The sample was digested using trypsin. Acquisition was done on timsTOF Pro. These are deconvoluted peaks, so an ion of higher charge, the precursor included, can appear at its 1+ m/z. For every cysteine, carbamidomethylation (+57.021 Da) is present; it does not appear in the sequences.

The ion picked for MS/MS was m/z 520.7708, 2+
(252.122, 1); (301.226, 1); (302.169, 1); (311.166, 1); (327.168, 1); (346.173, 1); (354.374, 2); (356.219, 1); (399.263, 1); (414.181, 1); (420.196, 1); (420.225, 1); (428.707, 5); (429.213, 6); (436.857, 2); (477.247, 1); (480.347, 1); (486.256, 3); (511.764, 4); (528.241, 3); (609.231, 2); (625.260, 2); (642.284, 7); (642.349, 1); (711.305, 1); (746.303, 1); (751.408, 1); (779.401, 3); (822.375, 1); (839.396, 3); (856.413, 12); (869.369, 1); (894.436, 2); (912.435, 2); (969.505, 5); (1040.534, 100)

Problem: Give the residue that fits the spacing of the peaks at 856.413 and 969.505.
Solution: Observed 113.092, residue mass 113.084, matched to leucine or isoleucine (L/I).

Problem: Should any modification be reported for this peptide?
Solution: Yes, the peptide carries hydroxyisobutyrylation on K3.

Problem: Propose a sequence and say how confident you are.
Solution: {"ALK[hydroxyisobutyryl]NHEDK": "90%"}

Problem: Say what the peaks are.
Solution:
b3: 399.263
y6-NH3^2: 420.196
y6^2: 428.707
prec-H2O^2: 511.764
y4: 528.241
y5-NH3: 625.260
y5: 642.284
a6: 751.408
b6: 779.401
y6-NH3: 839.396
y6: 856.413
b7: 894.436
y7: 969.505
prec: 1040.534

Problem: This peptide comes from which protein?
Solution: EH domain-containing protein 3 (Ehd3, Q9QXY6), residues 206 to 213 (other genes whose proteins hold it: 1).

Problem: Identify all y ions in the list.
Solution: y4, y5, y6 and y7.